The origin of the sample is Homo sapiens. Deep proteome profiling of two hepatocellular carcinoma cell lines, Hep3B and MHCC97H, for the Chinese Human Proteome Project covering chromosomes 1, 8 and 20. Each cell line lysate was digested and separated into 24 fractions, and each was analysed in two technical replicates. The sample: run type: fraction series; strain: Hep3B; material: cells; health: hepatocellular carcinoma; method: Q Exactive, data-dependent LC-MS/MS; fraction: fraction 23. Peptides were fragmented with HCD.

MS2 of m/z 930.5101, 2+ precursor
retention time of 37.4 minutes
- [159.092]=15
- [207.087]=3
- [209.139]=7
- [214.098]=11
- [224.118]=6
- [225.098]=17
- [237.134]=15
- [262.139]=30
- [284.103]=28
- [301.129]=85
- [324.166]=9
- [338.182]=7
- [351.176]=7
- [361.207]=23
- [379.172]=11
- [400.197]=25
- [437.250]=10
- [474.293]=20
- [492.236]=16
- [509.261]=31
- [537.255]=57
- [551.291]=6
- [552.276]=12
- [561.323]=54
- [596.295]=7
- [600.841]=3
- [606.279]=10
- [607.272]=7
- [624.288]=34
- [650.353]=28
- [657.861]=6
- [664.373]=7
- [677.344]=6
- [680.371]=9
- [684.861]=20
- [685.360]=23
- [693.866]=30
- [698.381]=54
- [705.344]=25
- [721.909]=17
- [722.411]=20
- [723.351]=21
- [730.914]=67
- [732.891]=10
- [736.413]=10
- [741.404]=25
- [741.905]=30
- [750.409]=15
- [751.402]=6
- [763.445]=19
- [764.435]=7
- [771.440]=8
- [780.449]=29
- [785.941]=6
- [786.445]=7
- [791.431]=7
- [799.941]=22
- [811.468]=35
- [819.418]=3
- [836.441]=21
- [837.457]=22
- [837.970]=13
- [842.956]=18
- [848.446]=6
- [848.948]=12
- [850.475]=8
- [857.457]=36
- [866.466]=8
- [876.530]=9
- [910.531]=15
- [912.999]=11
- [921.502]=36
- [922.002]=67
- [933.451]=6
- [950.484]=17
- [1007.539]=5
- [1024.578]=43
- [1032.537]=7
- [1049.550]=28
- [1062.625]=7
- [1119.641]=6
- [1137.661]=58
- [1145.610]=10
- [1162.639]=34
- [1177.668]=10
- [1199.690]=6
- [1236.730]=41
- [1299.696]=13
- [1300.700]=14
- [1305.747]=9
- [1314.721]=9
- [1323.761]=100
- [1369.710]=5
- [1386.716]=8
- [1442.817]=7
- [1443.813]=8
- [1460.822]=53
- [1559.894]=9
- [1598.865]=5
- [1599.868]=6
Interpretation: WNVHSVLNVLHSLVDK, probability 99%
Monoisotopic mass: 1859.0054 Da
Mass error: +0.2 ppm
Explained intensity: 85%
Bonds covered: 14 of 15
Protein: Eukaryotic translation initiation factor 3 subunit L (EIF3L, Q9Y262)
Neutral mass: 1859.006 Da
What each peak is: 159.092 -> W immonium | 207.087 -> int HS-18 | 209.139 -> int VH-28 | 225.098 -> int HS | 237.134 -> int VH | 262.139 -> y2 | 284.103 -> b2-17 | 301.129 -> b2 | 324.166 -> int VHS | 338.182 -> int LHS | 351.176 -> int NVH | 361.207 -> y3 | 400.197 -> b3 | 437.250 -> int HSVL | 474.293 -> y4 | 509.261 -> a4 | 537.255 -> b4 | 561.323 -> y5 | 596.295 -> a5 | 606.279 -> b5-18 | 624.288 -> b5 | 650.353 -> b11^2 | 680.371 -> y6-18 | 684.861 -> b12-18^2 | 685.360 -> b12-17^2 | 693.866 -> b12^2 | 698.381 -> y6 | 705.344 -> b6-18 | 721.909 -> y13-18^2 | 722.411 -> y13-18^2 isotope | 723.351 -> b6 | 730.914 -> y13^2 | 741.404 -> b13-18^2 | 741.905 -> b13-18^2 isotope | 750.409 -> b13^2 | 771.440 -> y14-18^2 | 780.449 -> y14^2 | 791.431 -> b14-17^2 | 799.941 -> b14^2 | 811.468 -> y7 | 819.418 -> b7-17 | 836.441 -> b7 | 848.446 -> b15-18^2 | 848.948 -> b15-17^2 | 857.457 -> b15^2 | 910.531 -> y8 | 921.502 -> prec-18^2 | 922.002 -> prec-17^2 | 933.451 -> b8-17 | 950.484 -> b8 | 1024.578 -> y9 | 1049.550 -> b9 | 1119.641 -> y10-18 | 1137.661 -> y10 | 1145.610 -> b10-17 | 1162.639 -> b10 | 1236.730 -> y11 | 1299.696 -> b11 | 1300.700 -> b11 isotope | 1305.747 -> y12-18 | 1323.761 -> y12 | 1369.710 -> b12-17 | 1386.716 -> b12 | 1442.817 -> y13-18 | 1443.813 -> y13-18 isotope | 1460.822 -> y13 | 1559.894 -> y14 | 1598.865 -> b14 | 1599.868 -> b14 isotope